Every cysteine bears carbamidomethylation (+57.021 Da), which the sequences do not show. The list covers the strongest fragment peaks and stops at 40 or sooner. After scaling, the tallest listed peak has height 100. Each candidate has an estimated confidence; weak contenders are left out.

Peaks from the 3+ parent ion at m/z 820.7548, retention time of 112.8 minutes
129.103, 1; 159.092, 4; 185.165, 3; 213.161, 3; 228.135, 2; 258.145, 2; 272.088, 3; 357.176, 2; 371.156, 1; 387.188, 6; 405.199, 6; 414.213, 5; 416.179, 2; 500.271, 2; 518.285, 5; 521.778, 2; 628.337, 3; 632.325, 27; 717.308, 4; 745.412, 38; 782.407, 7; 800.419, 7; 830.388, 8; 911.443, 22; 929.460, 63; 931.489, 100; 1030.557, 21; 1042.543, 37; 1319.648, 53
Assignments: 129.103: y1-H2O, 159.092: imm W, 185.165: a2, 213.161: b2, 228.135: int LN, 258.145: y2-H2O, 357.176: int NIE, 387.188: y3-H2O, 405.199: y3, 414.213: int WLN, 416.179: int TGEQ, 500.271: b5, 518.285: y4, 628.337: b6, 632.325: y5, 745.412: y6, 782.407: b8-H2O, 800.419: b8, 911.443: b9-H2O, 929.460: b9, 931.489: y7, 1030.557: y8, 1042.543: b10, 1319.648: y11
Leading candidate: IVTGEQTAELVSDSVWLNIEEK
Confidence: near certain, 99%
Calculated mass: 2459.2431 Da; Error: -0.2 ppm; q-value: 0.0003; Organism: Homo sapiens

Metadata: Sample organism: Homo sapiens. Recorded for this sample: clinical group: ovarian cancer metastasis; extract: ECM enrichment, urea solubilization, trypsin digest. Proteins were proteolysed with trypsin. Source instrument: Q Exactive.